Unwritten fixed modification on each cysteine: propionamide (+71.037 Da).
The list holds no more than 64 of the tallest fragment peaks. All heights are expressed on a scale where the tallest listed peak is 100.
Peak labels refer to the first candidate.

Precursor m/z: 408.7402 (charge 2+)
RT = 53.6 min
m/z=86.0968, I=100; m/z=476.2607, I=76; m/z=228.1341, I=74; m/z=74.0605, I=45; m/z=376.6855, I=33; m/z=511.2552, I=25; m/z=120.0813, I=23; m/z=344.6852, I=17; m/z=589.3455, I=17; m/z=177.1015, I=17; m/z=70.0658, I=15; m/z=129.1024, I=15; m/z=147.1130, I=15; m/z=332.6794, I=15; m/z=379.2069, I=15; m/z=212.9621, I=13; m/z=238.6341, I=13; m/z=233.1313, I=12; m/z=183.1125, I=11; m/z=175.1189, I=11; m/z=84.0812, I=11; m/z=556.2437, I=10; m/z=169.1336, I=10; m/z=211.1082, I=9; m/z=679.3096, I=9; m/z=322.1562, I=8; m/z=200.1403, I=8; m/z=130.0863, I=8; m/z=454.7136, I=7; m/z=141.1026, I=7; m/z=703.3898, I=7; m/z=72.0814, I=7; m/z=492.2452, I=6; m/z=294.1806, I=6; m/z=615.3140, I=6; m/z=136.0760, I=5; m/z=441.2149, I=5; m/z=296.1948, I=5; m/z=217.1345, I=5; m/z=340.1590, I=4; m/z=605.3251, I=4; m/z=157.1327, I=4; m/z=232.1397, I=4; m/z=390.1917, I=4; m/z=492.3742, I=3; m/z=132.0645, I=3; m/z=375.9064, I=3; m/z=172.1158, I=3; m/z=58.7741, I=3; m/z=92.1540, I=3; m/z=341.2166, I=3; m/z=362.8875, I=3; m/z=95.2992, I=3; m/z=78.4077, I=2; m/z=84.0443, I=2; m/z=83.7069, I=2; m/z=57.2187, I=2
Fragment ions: 175.1189 is y1 +R; 232.1397 is y2 +G; 379.2069 is y3 +F; 476.2607 is y4 +P; 238.6341 is y4++; 589.3455 is y5 +L; 703.3898 is y6 +N; 228.1341 is b2 +LN; 341.2166 is b3 +L; 211.1082 is b2-NH3; 200.1403 is a2; 70.0658 is P immonium; 86.0968 is L/I immonium; 120.0813 is F immonium
First choice: LNLPFGR
Match confidence: 99%
Other possibilities: none found
Monoisotopic mass: 815.4654 Da
Matched intensity: 50%
Neutral mass: 815.466 Da
Order taken from the database: none

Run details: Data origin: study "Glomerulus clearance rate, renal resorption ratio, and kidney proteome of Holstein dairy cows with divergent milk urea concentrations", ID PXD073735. Sample origin: Bos taurus. Peptides were produced with trypsin as the protease. Acquired on Q Exactive HF.